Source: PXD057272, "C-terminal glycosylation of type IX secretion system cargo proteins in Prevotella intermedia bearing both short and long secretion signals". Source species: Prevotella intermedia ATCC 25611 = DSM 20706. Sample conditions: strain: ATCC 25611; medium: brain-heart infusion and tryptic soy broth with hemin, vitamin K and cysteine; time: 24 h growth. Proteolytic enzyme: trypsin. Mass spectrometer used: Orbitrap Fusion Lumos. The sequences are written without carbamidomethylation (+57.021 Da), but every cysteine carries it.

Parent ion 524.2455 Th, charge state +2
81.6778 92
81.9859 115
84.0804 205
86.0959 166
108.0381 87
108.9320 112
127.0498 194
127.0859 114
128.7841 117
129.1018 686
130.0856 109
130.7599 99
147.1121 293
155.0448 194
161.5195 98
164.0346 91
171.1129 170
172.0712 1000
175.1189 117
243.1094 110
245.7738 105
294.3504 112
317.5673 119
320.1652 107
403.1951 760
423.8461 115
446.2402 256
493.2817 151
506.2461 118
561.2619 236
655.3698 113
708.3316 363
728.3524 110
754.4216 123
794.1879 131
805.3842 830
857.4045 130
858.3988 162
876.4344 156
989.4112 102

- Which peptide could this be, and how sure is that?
  GNAPFNNGEK
Confidence in the match: 0.99
Also possible: none

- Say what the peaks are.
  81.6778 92 [n/a]
81.9859 115 [n/a]
84.0804 205 [imm K-NH3]
86.0959 166 [n/a]
108.0381 87 [n/a]
108.9320 112 [n/a]
127.0498 194 [n/a]
127.0859 114 [n/a]
128.7841 117 [n/a]
129.1018 686 [y1-H2O]
130.0856 109 [y1-NH3]
130.7599 99 [n/a]
147.1121 293 [y1]
155.0448 194 [b2-NH3]
161.5195 98 [n/a]
164.0346 91 [n/a]
171.1129 170 [n/a]
172.0712 1000 [b2]
175.1189 117 [n/a]
243.1094 110 [b3]
245.7738 105 [n/a]
294.3504 112 [n/a]
317.5673 119 [n/a]
320.1652 107 [n/a]
403.1951 760 [y7 2+]
423.8461 115 [n/a]
446.2402 256 [n/a]
493.2817 151 [n/a]
506.2461 118 [n/a]
561.2619 236 [y5]
655.3698 113 [n/a]
708.3316 363 [y6]
728.3524 110 [n/a]
754.4216 123 [n/a]
794.1879 131 [n/a]
805.3842 830 [y7]
857.4045 130 [n/a]
858.3988 162 [n/a]
876.4344 156 [n/a]
989.4112 102 [n/a]

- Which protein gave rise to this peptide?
  Hemin-binding protein (CUB97_05925, A0A2M8M9F8), residues 53 to 62.

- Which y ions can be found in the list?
  y1, y5, y6 and y7.

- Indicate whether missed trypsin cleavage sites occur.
  None.